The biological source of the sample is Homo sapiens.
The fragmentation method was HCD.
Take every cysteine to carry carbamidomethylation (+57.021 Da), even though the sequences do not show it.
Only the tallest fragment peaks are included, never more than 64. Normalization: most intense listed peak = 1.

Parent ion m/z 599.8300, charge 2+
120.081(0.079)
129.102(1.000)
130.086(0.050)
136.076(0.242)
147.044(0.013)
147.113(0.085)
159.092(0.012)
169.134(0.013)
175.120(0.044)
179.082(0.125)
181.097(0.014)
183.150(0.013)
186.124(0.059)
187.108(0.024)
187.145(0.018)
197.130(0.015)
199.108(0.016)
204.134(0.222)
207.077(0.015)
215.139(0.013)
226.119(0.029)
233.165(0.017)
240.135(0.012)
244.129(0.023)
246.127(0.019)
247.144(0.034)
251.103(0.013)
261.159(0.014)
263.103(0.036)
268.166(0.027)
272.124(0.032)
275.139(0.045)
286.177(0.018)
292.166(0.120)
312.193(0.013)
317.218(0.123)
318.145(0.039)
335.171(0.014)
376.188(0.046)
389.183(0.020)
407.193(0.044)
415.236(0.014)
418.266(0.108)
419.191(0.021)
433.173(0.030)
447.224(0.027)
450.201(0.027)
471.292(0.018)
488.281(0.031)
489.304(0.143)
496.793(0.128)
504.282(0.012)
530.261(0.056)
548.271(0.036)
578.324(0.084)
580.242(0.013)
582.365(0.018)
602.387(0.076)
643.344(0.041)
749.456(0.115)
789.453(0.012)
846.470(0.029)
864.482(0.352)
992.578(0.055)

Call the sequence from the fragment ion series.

Precursor record: m/z 599.8300 | charge 2+ | neutral mass 1197.645 Da.

y series | from C-terminus | start H2O + H+ (19.018):
y1 147.113: +128.095 = K
y2 204.134: +57.021 = G
y3 317.218: +113.084 = L/I
y4 418.266: +101.048 = T
y5 489.304: +71.038 = A
y6 602.387: +113.083 = L/I
y7 749.456: +147.069 = F
y8 864.482: +115.026 = D
y9 992.578: +128.096 = K
What remains between the final y ion and the whole peptide (MH+)? 206.07 = Y with the terminal +43.01

b ladder as read from the N-terminus, with a proton (1.007) as the base:
b1 207.077: +206.070 = Y with the terminal +43.01
b2 335.171: +128.094 = K
b3 450.201: +115.030 = D

Match: [+43.0058]-YKDFIATLGK, calculated mass 1197.639 Da. These steps cannot tell L from I.

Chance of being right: 99%
Fragment annotation: {"F immonium": 120.081, "y1-H2O+": 129.102, "y1-NH3+": 130.086, "Y immonium": 136.076, "y1+": 147.113, "a1+": 179.082, "y2-H2O+": 186.124, "y2-NH3+": 187.108, "int(TL-CO)": 187.145, "int(TL-H2O)": 197.130, "y2+": 204.134, "b1+": 207.077, "int(TL)": 215.139, "int(FI-CO)": 233.165, "int(KD)": 244.129, "int(FI)": 261.159, "int(DF)": 263.103, "int(IAT-H2O)": 268.166, "int(IAT)": 286.177, "y3+": 317.218, "b2-NH3+": 318.145, "b2+": 335.171, "int(DFI)": 376.188, "y4+": 418.266, "b3-NH3+": 433.173, "int(DFIA)": 447.224, "b3+": 450.201, "y5-H2O+": 471.292, "y9-NH3++": 488.281, "y5+": 489.304, "y9++": 496.793, "int(KDFI)": 504.282, "b4-NH3+": 580.242, "y6+": 602.387, "y7+": 749.456, "y8-H2O+": 846.470, "y8+": 864.482, "y9+": 992.578}